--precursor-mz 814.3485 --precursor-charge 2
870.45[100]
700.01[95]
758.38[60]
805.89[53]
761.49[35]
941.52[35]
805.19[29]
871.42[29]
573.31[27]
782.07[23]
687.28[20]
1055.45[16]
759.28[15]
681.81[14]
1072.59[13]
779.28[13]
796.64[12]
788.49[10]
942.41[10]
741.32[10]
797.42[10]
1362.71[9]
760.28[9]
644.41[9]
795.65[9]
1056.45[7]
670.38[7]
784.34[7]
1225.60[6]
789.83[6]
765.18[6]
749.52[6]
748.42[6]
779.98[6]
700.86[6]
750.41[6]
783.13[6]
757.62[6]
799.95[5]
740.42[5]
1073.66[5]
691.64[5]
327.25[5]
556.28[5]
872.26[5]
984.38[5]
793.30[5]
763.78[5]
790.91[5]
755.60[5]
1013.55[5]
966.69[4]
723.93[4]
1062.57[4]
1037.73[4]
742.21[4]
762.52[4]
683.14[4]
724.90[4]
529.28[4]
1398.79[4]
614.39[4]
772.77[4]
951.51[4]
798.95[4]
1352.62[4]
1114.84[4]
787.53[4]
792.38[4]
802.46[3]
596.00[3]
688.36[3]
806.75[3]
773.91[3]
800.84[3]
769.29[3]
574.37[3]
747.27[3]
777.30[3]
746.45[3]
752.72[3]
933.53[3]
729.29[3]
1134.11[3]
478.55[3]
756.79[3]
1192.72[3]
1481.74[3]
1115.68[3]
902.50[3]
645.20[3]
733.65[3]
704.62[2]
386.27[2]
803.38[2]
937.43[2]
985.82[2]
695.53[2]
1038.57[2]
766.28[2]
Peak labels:
y8	870.45
y13++	700.01
b7	758.38
y9	941.52
parent-H2O++	805.19
y8 iso1	871.42
y5	573.31
b6	687.28
b10	1055.45
b7 iso1	759.28
y10	1072.59
y9 iso1	942.41
b7-NH3	741.32
y6	644.41
b10 iso1	1056.45
y10 iso1	1073.66
b3	327.25
b9	984.38
b7-NH3 iso1	742.21
b13	1352.62
b6 iso1	688.36
y5 iso1	574.37
b14	1481.74
Likeliest peptide: NDPNDMAPEAPAEEK
Assignment confidence: high, 99%
PTMs: none | Elemental formula: C66H102N18O28S | Precursor mass error: -0.4 ppm | Bonds covered: 9 of 14 | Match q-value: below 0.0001 | Protein's organism: Eubacterium limosum

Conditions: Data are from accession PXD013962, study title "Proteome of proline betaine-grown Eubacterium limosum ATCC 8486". Species sampled: Eubacterium limosum. Sample conditions: strain: ATCC 8486; material: cells; medium: defined medium with 50 mM proline betaine; treatment: growth substrate proline betaine. The peptides come from proteins digested with trypsin. Analysis was carried out on Orbitrap Fusion. Low-resolution MS/MS; allow 0.5 m/z on fragment masses.